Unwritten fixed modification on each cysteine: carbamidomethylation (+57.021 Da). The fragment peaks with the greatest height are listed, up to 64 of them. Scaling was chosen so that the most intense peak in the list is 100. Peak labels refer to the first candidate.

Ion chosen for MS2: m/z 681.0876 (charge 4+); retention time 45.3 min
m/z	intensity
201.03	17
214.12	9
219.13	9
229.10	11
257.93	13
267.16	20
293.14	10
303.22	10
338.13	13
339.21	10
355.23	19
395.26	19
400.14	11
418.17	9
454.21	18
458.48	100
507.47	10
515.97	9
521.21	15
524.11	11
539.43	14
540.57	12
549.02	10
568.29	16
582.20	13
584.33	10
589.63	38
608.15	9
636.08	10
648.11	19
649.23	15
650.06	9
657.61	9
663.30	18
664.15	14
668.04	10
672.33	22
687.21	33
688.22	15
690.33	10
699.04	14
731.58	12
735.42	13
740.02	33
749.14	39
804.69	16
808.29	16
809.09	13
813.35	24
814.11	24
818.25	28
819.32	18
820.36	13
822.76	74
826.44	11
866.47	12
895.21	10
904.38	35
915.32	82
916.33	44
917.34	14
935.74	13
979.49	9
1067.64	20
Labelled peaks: y3 at 395.26 | b5-H2O at 400.14 | b5 at 418.17 | y7²⁺ at 458.48 | y4 at 524.11 | b13²⁺ at 648.11 | y5 at 687.21 | y5 13C at 688.22 | b15-H2O²⁺ at 740.02 | b15²⁺ at 749.14 | y13²⁺ or b16-H2O²⁺ at 813.35 | y6 at 818.25 | y6 13C at 819.32 | b16²⁺ at 822.76 | b17²⁺ at 904.38 | y7 at 915.32 | y7 13C at 916.33
Suggested sequence: GSADSKGDKLHVVTTFYPMYEFTK - 90%
Mass error: +2.1 ppm; Intensity explained: 48%; Cleavages seen: 9 of 23; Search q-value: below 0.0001; Organism: Bacillus subtilis; Observed mass: 2720.321 Da; Residues whose order the peaks leave open: G1-S5, K6-V13, F22-K24

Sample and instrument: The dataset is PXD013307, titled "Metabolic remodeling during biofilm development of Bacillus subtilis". Sample origin: Bacillus subtilis subsp. subtilis NCIB 3610 = ATCC 6051 = DSM 10. The sample: strain: NCIB 3610; material: pellicle biofilm cells; time: 28 h. enzyme=trypsin. Ions fragmented via HCD. Fragments were measured at unit resolution, so match them within 0.5 m/z.